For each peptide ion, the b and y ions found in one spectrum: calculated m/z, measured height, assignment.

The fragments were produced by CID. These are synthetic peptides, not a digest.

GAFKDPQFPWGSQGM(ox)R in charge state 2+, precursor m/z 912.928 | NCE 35
276.13;4.0 b3
322.15;0.6 y2
379.18;1.7 y3
404.23;6.2 b4
446.22;0.5 b8^2+
507.23;2.0 y4
519.26;51.0 b5
541.25;0.6 y9^2+
594.27;3.4 y5
605.28;0.4 y10^2+
616.30;5.0 b11^2+
616.31;5.0 b6
651.29;6.6 y6
653.80;6.1 y11^2+
711.32;2.1 y12^2+
744.37;7.9 b7
752.35;0.6 b14^2+
775.36;15.9 y13^2+
825.87;1.1 b15^2+
837.37;4.9 y7
848.90;14.8 y14^2+
884.42;5.0 y15^2+
891.44;36.3 b8
934.42;49.9 y8
988.49;1.5 b9
1081.49;12.2 y9
1174.57;6.2 b10
1209.55;1.9 y10
1231.59;2.4 b11
1306.60;100.0 y11
1318.62;3.1 b12
1421.63;22.9 y12
1446.68;2.2 b13
1503.70;0.6 b14
1549.72;0.7 y13
1650.74;1.6 b15
1696.79;0.3 y14

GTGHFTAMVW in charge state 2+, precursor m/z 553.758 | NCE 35
159.08;0.4 b2
205.10;36.3 y1
216.10;0.1 b3
301.14;0.1 b6^2+
304.17;14.2 y2
336.66;0.2 b7^2+
353.16;0.5 b4
402.18;1.3 b8^2+
435.21;2.7 y3
446.21;0.3 y7^2+
451.71;17.3 b9^2+
474.72;0.4 y8^2+
500.23;1.1 b5
506.24;1.8 y4
525.25;9.0 y9^2+
601.27;1.5 b6
607.29;0.4 y5
672.31;3.7 b7
754.36;0.4 y6
803.35;20.7 b8
891.42;0.1 y7
902.42;100.0 b9
948.44;0.2 y8

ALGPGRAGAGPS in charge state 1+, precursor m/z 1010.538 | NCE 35
339.20;2.2 b4
388.18;1.6 y5
396.22;6.2 b5
459.22;11.0 y6
552.33;90.4 b6
615.32;17.4 y7
623.36;17.6 b7
672.34;6.9 y8
680.38;20.3 b8
751.42;33.1 b9
769.40;55.6 y9
808.44;57.3 b10
826.42;100.0 y10
905.50;60.5 b11
939.50;10.7 y11

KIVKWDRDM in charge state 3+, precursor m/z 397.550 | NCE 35
150.06;3.5 y1
171.13;0.1 b3^2+
211.10;0.1 y3^2+
235.18;0.3 b4^2+
242.19;0.5 b2
265.09;0.4 y2
328.22;2.3 b5^2+
341.25;2.1 b3
361.65;12.3 y5^2+
421.19;4.2 y3
425.70;9.6 y6^2+
463.78;1.7 b7^2+
469.35;5.5 b4
475.23;46.1 y7^2+
531.77;100.0 y8^2+
536.21;8.8 y4
655.43;0.1 b5
722.29;8.4 y5
770.46;0.2 b6
850.39;1.8 y6

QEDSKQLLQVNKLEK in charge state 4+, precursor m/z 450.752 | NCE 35
147.11;1.3 y1
173.12;0.1 y4^3+
195.12;0.8 y3^2+
211.13;0.2 y5^3+
258.11;1.6 b2
259.17;0.7 y4^2+
286.84;0.3 y7^3+
294.63;0.9 b5^2+
316.19;1.2 y5^2+
324.53;0.4 y8^3+
358.66;0.8 b6^2+
362.23;1.5 y9^3+
365.73;4.6 y6^2+
373.14;8.0 b3
389.24;2.0 y3
415.21;1.8 b7^2+
429.76;12.6 y7^2+
460.17;0.9 b4
471.26;7.4 b12^3+
476.62;100.0 y12^3+
486.30;17.6 y8^2+
508.95;0.3 b13^3+
514.97;11.7 y13^3+
517.33;1.8 y4
535.78;0.9 b9^2+
542.84;15.8 y9^2+
551.97;6.7 b14^3+
557.98;3.4 y14^3+
585.31;0.3 b10^2+
588.26;3.2 b5
606.87;14.0 y10^2+
631.38;2.3 y5
642.33;1.3 b11^2+
670.92;0.7 y11^2+
706.38;0.1 b12^2+
714.43;1.5 y12^2+
716.32;1.3 b6
730.45;1.8 y6
762.92;0.2 b13^2+
858.50;0.8 y7
971.59;0.1 y8

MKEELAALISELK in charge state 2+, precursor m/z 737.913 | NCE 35
260.14;23.0 b2
260.20;23.0 y2
387.20;2.4 b7^2+
387.24;2.4 y7^2+
389.19;19.4 b3
389.24;19.4 y3
422.76;1.2 y8^2+
476.27;35.6 y4
479.30;1.0 y9^2+
500.28;9.1 b9^2+
518.23;8.7 b4
589.36;31.6 y5
608.32;2.5 b11^2+
608.35;2.5 y11^2+
631.31;27.3 b5
672.39;32.6 y12^2+
702.35;67.4 b6
702.44;67.4 y6
773.39;72.7 b7
773.48;72.7 y7
844.51;70.1 y8
886.47;23.6 b8
957.60;39.5 y9
999.55;31.2 b9
1086.59;43.4 b10
1086.64;43.4 y10
1215.63;100.0 b11
1215.68;100.0 y11
1328.71;9.1 b12
1343.78;1.2 y12

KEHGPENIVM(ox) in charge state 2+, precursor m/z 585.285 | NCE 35
166.05;4.3 y1
258.14;6.5 b2
265.12;21.2 y2
275.14;0.1 b5^2+
378.21;4.3 y3
395.20;14.7 b3
396.69;3.0 b7^2+
452.23;8.8 b4
453.23;37.7 b8^2+
492.25;4.4 y4
502.76;100.0 b9^2+
521.24;1.0 y9^2+
549.28;0.7 b5
621.29;0.4 y5
678.32;9.4 b6
718.34;10.5 y6
775.37;23.0 y7
792.36;7.9 b7
905.45;36.7 b8
912.42;15.2 y8
1004.52;68.8 b9
1041.47;1.4 y9

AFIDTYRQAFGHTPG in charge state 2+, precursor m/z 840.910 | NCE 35
274.14;0.6 y3
332.20;0.2 b3
343.67;0.1 y7^2+
411.20;0.5 y4
434.22;0.1 b7^2+
447.22;0.4 b4
468.22;1.3 y5
498.25;0.3 b8^2+
548.27;0.3 b5
567.28;0.9 y10^2+
607.30;0.2 b10^2+
615.29;1.0 y6
617.80;1.3 y11^2+
675.32;0.5 y12^2+
686.33;0.7 y7
704.34;24.7 b12^2+
711.33;0.8 b6
731.86;14.3 y13^2+
754.87;100.0 b13^2+
803.39;2.4 b14^2+
805.39;1.2 y14^2+
814.38;0.9 y8
867.44;1.5 b7
970.49;1.1 y9
995.49;1.3 b8
1066.53;5.2 b9
1133.55;0.9 y10
1213.60;8.4 b10
1234.60;0.6 y11
1270.62;5.2 b11
1349.62;0.7 y12
1407.68;3.3 b12
1462.71;0.1 y13
1508.73;1.9 b13